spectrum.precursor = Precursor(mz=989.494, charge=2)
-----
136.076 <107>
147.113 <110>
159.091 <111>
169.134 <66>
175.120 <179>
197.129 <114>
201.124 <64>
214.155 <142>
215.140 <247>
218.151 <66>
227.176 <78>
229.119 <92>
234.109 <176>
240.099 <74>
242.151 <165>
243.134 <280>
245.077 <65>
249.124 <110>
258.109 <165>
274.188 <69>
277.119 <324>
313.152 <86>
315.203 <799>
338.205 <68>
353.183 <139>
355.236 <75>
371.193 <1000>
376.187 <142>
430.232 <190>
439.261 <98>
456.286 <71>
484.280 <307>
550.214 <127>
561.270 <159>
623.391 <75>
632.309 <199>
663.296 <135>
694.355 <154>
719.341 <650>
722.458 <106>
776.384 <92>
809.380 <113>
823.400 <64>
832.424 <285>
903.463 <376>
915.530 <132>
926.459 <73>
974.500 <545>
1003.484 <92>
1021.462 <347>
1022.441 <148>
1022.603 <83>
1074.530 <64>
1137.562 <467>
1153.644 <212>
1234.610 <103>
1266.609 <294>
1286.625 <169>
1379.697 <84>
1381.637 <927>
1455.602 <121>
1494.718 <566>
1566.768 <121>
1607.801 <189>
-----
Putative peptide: LEQLLDEYAAISAMDPAK
ID confidence: 99%
Modified residues: none
Molecular formula: C87H140N20O30S
Matched intensity: 68%
Cleavages seen: 16 of 17
Protein: Aerobic cobaltochelatase subunit CobN (cobN, A0ABY3Z2L9)
Protein positions: 615-632
Residues the ladder does not order: L1-E2
Assignments: 136.076 Imm-Y, 147.113 y1, 201.124 y2-NH3, 214.155 internal-QL-CO, 215.140 a2, 218.151 y2, 227.176 internal-LL, 229.119 internal-LD, 240.099 internal-EQ-H2O, 242.151 internal-QL, 243.134 b2, 245.077 internal-DE, 258.109 internal-EQ, 315.203 y3, 353.183 b3-H2O, 355.236 internal-QLL, 371.193 b3, 430.232 y4, 456.286 a4, 484.280 b4, 561.270 y5, 632.309 y6, 719.341 y7, 832.424 y8, 903.463 y9, 974.500 y10, 1137.562 y11, 1266.609 y12, 1381.637 y13, 1494.718 y14, 1607.801 y15

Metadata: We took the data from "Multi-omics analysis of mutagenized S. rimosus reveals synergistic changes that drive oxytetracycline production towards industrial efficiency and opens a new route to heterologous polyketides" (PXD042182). The analysed material came from Streptomyces rimosus subsp. rimosus. Sample details: material: cells. Digestion protease: trypsin. What were the spectra measured on? Q Exactive HF. Note that fragments of known charge are reported as if singly charged.